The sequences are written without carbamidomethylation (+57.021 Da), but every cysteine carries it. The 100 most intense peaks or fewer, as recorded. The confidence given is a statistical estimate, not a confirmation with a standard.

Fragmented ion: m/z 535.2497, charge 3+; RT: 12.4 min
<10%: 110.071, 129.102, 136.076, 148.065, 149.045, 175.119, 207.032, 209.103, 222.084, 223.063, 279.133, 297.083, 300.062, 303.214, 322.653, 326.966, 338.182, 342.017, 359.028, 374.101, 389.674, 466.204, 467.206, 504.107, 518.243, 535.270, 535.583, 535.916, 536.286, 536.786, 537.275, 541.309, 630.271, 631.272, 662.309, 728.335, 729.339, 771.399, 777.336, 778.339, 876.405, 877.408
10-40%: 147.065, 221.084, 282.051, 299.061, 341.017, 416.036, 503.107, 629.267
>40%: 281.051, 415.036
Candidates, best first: {"HAEGAYVVDEDDKR": "99%"}
Elemental formula: C67H102N20O26 | Monoisotopic mass: 1602.7274 Da | Precursor mass error: -0.1 ppm | Bond coverage: 8 of 13
Identified fragments: 110.071 is imm. H | 136.076 is imm. Y | 175.119 is y1 | 209.103 is b2 | 303.214 is y2 | 322.653 is y5-H2O++ | 466.204 is b5 | 467.206 is b5 M+1 | 629.267 is b6 | 630.271 is b6 M+1 | 631.272 is b6 M+2 | 662.309 is y5 | 728.335 is b7 | 729.339 is b7 M+1 | 777.336 is y6 | 778.339 is y6 M+1 | 876.405 is y7 | 877.408 is y7 M+1

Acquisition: The sample: material: biological traces on historical clothing; extract: SDS-PAGE single band, trypsin digest. The digest was prepared with trypsin. Note that the instrument was Orbitrap Astral.